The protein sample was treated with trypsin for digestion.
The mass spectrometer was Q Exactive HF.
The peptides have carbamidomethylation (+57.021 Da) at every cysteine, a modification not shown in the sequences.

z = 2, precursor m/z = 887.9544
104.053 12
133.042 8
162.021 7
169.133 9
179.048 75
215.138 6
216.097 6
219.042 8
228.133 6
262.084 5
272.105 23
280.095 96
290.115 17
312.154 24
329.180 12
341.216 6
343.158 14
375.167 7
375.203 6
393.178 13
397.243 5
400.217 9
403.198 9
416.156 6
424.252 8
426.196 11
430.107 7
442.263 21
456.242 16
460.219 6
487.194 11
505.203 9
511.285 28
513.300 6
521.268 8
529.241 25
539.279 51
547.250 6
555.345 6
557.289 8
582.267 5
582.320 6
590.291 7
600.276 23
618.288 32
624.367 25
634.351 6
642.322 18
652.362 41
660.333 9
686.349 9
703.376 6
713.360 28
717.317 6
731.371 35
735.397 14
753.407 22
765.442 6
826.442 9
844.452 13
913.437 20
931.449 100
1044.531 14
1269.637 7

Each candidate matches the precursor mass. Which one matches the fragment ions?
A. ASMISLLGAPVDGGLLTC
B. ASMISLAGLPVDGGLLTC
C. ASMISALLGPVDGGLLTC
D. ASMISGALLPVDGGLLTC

Choice D, ASMISGALLPVDGGLLTC. Matches (b and y ions) = 8 for A, 10 for B, 8 for C and 12 for D.

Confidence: 98%
Explained peaks:
  179.05 y1
  280.10 y2
  393.18 y3
  931.45 y9
  1044.53 y10
  290.12 b3
  403.20 b4
  547.25 b6
  618.29 b7
  731.37 b8
  844.45 b9
  1269.64 b14
  262.08 y2-H2O
  375.17 y3-H2O
  717.32 y7-H2O
  913.44 y9-H2O
  272.11 b3-H2O
  529.24 b6-H2O
  600.28 b7-H2O
  713.36 b8-H2O
  826.44 b9-H2O
  375.20 a4
  590.29 a7
  703.38 a8
  215.14 internal LT
  216.10 internal SGA
  228.13 internal GGL
  312.15 internal PVD
  329.18 internal ISGA
  341.22 internal GGLL
  343.16 internal DGGL
  426.20 internal PVDGG
  539.28 internal PVDGGL
  104.05 M immonium
  133.04 C(cam) immonium